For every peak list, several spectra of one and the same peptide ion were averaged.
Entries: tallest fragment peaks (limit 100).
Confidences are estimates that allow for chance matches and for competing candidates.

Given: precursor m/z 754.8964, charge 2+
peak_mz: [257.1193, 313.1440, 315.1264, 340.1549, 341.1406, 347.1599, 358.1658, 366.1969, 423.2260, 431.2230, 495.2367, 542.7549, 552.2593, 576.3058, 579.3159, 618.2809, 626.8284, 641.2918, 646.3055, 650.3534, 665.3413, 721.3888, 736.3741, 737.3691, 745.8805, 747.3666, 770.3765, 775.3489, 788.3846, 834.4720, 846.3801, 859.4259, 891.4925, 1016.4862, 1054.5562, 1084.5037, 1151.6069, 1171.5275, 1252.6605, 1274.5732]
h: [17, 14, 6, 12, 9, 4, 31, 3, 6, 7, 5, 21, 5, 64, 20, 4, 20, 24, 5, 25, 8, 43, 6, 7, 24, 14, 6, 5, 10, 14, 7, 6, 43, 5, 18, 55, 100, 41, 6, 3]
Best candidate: ANATPYGLAAGVFTR [99%]
PTMs: none | Elemental formula: C68H105N19O20 | Share of listed intensity explained: 67% | Bonds covered: 9 of 14 | Residues whose order the peaks leave open: A1-A3, G11-V12, F13-R15
What each peak is: {"b3": 257.1193, "b4-H2O": 340.1549, "b4-NH3": 341.1406, "b4": 358.1658, "y3": 423.2260, "internal PYGL": 431.2230, "y11²⁺": 576.3058, "y5": 579.3159, "b6": 618.2809, "y12²⁺": 626.8284, "y6": 650.3534, "y7": 721.3888, "prec-H2O²⁺": 745.8805, "b8-H2O": 770.3765, "b8": 788.3846, "y8": 834.4720, "b9": 859.4259, "y9": 891.4925, "y10": 1054.5562, "y11": 1151.6069, "y12": 1252.6605}

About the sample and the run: This one is from Zea mays. Frag. method: CID.